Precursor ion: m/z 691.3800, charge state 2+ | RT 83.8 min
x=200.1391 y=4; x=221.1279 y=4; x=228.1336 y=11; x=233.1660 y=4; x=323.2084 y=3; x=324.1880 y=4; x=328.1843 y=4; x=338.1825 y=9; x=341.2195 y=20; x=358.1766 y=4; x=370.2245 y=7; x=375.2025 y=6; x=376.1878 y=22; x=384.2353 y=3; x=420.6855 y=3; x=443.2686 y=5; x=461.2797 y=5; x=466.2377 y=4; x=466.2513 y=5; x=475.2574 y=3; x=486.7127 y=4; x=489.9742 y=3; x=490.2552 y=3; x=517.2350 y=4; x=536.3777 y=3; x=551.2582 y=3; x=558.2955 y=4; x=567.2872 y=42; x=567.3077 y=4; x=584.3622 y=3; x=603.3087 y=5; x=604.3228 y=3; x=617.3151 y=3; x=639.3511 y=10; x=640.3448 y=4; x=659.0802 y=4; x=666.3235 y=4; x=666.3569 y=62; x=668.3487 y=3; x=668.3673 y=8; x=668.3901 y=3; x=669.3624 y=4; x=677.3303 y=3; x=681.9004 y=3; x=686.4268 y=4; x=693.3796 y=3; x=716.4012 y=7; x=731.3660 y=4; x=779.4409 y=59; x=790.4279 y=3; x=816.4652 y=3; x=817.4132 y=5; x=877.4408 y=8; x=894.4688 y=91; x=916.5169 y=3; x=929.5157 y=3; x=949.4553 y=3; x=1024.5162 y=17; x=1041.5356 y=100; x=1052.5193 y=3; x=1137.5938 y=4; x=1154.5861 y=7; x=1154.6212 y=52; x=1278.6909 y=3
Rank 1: NILFDIVTQYR
Certainty: almost certain
Close rivals: nothing close
Modified residues: none | Formula: C64H100N16O18 | Calculated mass: 1380.7402 Da | Error: +3.8 ppm | Bonds covered: 8 of 10 | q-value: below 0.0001
Peak assignments: 200.14 a2, 228.13 b2, 323.21 b3-H2O, 324.19 b3-NH3, 328.18 internal DIV, 338.18 y2, 341.22 b3, 376.19 internal LFD, 466.24 y3, 475.26 internal FDIV, 567.29 y4, 603.31 b5, 666.36 y5, 716.40 b6, 779.44 y6, 877.44 y7-NH3, 894.47 y7, 916.52 b8, 1024.52 y8-NH3, 1041.54 y8, 1137.59 y9-NH3, 1154.62 y9

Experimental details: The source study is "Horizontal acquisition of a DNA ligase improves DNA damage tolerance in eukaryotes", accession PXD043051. Taxon: Adineta vaga. Sample details: material: whole animal soluble protein extract. Proteins were digested with trypsin. Measured on timsTOF Pro.